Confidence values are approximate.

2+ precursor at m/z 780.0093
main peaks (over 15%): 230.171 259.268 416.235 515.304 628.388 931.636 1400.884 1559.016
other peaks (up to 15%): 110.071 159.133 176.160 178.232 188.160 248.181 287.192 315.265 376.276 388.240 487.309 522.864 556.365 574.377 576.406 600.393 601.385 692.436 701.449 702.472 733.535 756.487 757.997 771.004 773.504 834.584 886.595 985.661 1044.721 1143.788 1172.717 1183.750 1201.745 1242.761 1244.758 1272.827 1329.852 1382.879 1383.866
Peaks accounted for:
376.276	y1 +K(tmt)
733.535	y2 +K(tmt)
834.584	y3 +T
931.636	y4 +P
1044.721	y5 +L
522.864	y5^2+
1143.788	y6 +V
1272.827	y7 +E
287.192	b1 +(tmt)-G
416.235	b2 +E
515.304	b3 +V
628.388	b4 +L
1183.750	b7 +PTK(tmt)
388.240	a2
487.309	a3
600.393	a4
771.004	precursor-H2O^2+
1559.016	precursor
556.365	internal PTK(tmt)
230.171	tag ion
Proposed sequence: (tmt)-GEVLPTK(tmt)K(tmt) (99%)
Modified residues: a TMT 6/10/11-plex tag on the N-terminus, a TMT 6/10/11-plex tag on K7 and a TMT 6/10/11-plex tag on K8; Theoretical neutral mass: 1558.0063 Da; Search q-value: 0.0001; Source protein: Small ribosomal subunit protein uS3 (rpsC, P21465); Protein positions: 204-211

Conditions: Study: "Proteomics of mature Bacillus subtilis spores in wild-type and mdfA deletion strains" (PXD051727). The sample under study is from Bacillus subtilis PY79. Sample conditions: strain: PY79; material: mature spores; extract: high pH reversed-phase peptide fraction; fraction: 6. Protease for the digest: trypsin. The instrument used was Orbitrap Fusion.